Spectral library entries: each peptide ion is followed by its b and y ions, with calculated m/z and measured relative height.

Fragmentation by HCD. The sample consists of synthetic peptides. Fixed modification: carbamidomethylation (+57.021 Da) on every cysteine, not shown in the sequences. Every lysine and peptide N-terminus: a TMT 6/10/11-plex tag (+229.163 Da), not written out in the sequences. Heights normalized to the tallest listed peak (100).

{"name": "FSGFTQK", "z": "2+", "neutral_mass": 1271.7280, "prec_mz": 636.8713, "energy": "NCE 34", "peaks": [[376.276, 60, "y1+"], [377.239, 96, "b1+"], [464.271, 40, "b2+"], [504.334, 36, "y2+"], [521.292, 21, "b3+"], [605.382, 49, "y3+"], [668.361, 42, "b4+"], [752.450, 15, "y4+"], [769.408, 31, "b5+"], [809.472, 47, "y5+"], [896.504, 100, "y6+"]]}

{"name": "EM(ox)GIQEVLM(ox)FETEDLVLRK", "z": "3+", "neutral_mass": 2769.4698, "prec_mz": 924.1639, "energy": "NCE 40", "peaks": [[266.692, 5, "y2++"], [359.213, 79, "b1+"], [372.768, 8, "y4++"], [376.276, 100, "y1+"], [429.310, 98, "y5++"], [486.824, 29, "y6++"], [506.248, 12, "b2+"], [532.377, 11, "y2+"], [551.345, 15, "y7++"], [563.270, 19, "b3+"], [601.869, 20, "y8++"], [645.461, 12, "y3+"], [666.390, 7, "y9++"], [676.354, 43, "b4+"], [739.924, 19, "y10++"], [744.529, 11, "y4+"], [804.412, 26, "b5+"], [857.613, 43, "y5+"], [933.455, 51, "b6+"], [1032.523, 23, "b7+"], [1101.683, 19, "y7+"], [1145.607, 12, "b8+"], [1202.731, 30, "y8+"], [1331.773, 21, "y9+"], [1478.842, 18, "y10+"]]}

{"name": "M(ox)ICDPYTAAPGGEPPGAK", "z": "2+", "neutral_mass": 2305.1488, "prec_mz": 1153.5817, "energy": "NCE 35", "peaks": [[376.276, 12, "y1+"], [377.206, 7, "b1+"], [447.313, 4, "y2+"], [490.290, 3, "b2+"], [504.334, 7, "y3+"], [601.387, 20, "y4+"], [650.320, 2, "b3+"], [698.440, 100, "y5+"], [765.347, 17, "b4+"], [827.482, 2, "y6+"], [884.504, 3, "y7+"], [941.525, 3, "y8+"], [1025.463, 2, "b6+"], [1038.578, 41, "y9+"], [1109.615, 9, "y10+"], [1126.511, 2, "b7+"], [1180.652, 5, "y11+"], [1197.548, 4, "b8+"], [1268.585, 6, "b9+"], [1281.700, 3, "y12+"], [1541.816, 9, "y14+"], [1608.724, 1, "b13+"]]}

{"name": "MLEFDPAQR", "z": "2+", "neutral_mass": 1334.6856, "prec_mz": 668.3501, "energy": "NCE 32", "peaks": [[175.119, 8, "y1+"], [361.211, 8, "b1+"], [471.267, 100, "y4+"], [474.295, 5, "b2+"], [603.337, 8, "b3+"], [733.363, 2, "y6+"], [750.406, 3, "b4+"], [862.405, 2, "y7+"], [865.433, 65, "b5+"], [975.489, 3, "y8+"], [1033.523, 2, "b7+"], [1161.581, 1, "b8+"]]}

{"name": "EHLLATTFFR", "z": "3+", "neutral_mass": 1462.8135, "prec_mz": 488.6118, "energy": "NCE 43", "peaks": [[175.119, 13, "y1+"], [248.639, 16, "b2++"], [322.187, 5, "y2+"], [359.213, 56, "b1+"], [469.256, 8, "y3+"], [496.272, 100, "b2+"], [570.303, 7, "y4+"], [609.356, 15, "b3+"], [671.351, 10, "y5+"], [742.388, 18, "y6+"], [855.472, 6, "y7+"]]}

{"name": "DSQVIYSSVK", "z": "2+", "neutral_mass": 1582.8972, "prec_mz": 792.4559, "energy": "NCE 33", "peaks": [[345.197, 53, "b1+"], [376.276, 80, "y1+"], [432.229, 25, "b2+"], [475.344, 22, "y2+"], [560.288, 74, "b3+"], [562.376, 31, "y3+"], [649.408, 57, "y4+"], [659.356, 100, "b4+"], [772.440, 85, "b5+"], [812.472, 88, "y5+"], [925.556, 57, "y6+"], [935.504, 31, "b6+"], [1022.536, 15, "b7+"], [1024.624, 22, "y7+"], [1109.568, 12, "b8+"], [1152.683, 8, "y8+"], [1208.636, 9, "b9+"], [1239.715, 19, "y9+"]]}

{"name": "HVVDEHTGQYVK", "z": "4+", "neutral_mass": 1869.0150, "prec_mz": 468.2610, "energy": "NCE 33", "peaks": [[184.118, 4, "b1++"], [233.652, 2, "b2++"], [340.700, 4, "b4++"], [367.229, 30, "b1+"], [376.276, 100, "y1+"], [405.221, 3, "b5++"], [411.546, 2, "b9+++"], [466.298, 12, "b2+"], [473.751, 13, "b6++"], [475.344, 32, "y2+"], [524.275, 9, "b7++"], [552.785, 15, "b8++"], [565.366, 3, "b3+"], [616.815, 26, "b9++"], [638.407, 9, "y3+"], [680.393, 14, "b4+"], [809.435, 13, "b5+"], [823.488, 3, "y5+"], [946.494, 2, "b6+"]]}

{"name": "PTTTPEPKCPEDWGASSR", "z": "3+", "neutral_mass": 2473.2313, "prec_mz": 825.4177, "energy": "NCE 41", "peaks": [[175.119, 25, "y1+"], [262.151, 6, "y2+"], [349.183, 6, "y3+"], [420.220, 4, "y4+"], [428.271, 14, "b2+"], [477.242, 12, "y5+"], [529.318, 25, "b3+"], [630.366, 27, "b4+"], [655.890, 9, "b8++"], [663.321, 100, "y6+"], [778.348, 8, "y7+"], [809.896, 25, "y12++"], [856.461, 17, "b6+"], [906.466, 10, "b12++"], [922.944, 6, "y14++"], [1004.443, 16, "y9+"], [1164.474, 5, "y10+"]]}